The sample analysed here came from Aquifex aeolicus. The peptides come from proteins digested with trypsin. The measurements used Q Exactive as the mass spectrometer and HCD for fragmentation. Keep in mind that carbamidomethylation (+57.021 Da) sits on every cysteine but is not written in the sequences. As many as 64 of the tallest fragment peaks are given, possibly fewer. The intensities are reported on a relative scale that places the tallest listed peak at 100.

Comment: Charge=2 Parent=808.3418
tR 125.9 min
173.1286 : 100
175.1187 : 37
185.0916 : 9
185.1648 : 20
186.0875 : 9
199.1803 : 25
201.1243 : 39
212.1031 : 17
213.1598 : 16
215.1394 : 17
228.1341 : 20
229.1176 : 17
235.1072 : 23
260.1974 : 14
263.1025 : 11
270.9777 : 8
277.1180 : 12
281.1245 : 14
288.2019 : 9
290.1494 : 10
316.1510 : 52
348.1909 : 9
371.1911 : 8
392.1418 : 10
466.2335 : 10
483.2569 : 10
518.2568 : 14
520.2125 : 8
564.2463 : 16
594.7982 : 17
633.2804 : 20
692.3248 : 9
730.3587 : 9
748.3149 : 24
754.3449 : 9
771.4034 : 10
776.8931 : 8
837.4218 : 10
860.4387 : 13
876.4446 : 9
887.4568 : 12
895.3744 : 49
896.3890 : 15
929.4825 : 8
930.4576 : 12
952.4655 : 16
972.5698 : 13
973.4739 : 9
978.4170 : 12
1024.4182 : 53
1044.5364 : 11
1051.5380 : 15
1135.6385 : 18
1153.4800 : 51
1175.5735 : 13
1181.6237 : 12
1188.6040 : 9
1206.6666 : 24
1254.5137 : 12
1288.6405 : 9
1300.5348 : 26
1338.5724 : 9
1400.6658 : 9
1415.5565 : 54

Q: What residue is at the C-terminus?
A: Arginine [R].

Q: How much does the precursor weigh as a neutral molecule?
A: That works out to 1614.669 Da: (m/z − 1.00728) × 2.

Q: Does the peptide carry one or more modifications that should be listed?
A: No, there is none to report.

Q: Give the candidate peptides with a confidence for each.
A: {"SIDFEEFDDEVDR": "confident"}

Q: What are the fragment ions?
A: a2 = 173.1286 | y1 = 175.1187 | b2 = 201.1243 | int(ID) = 229.1176 | int(DF-CO) = 235.1072 | int(DF) = 263.1025 | int(FE) = 277.1180 | y2 = 290.1494 | b3 = 316.1510 | y4 = 518.2568 | y5 = 633.2804 | y6 = 748.3149 | y7 = 895.3744 | y8 = 1024.4182 | y9 = 1153.4800 | y10 = 1300.5348 | y11 = 1415.5565

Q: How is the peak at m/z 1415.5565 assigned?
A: The signal at m/z 1415.5565 corresponds to y11, namely the last 11 residues (DFEEFDDEVDR), charge 1+.

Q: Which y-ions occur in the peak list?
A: y1, y2, y4, y5, y6, y7, y8, y9, y10 and y11.

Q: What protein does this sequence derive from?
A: Acetoin utilization protein AcuC (acuC1, O67135), residues 332 to 344.

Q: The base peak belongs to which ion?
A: Assignment for m/z 173.1286: a2, i.e. the first 2 residues (SI), charge 1+, minus CO.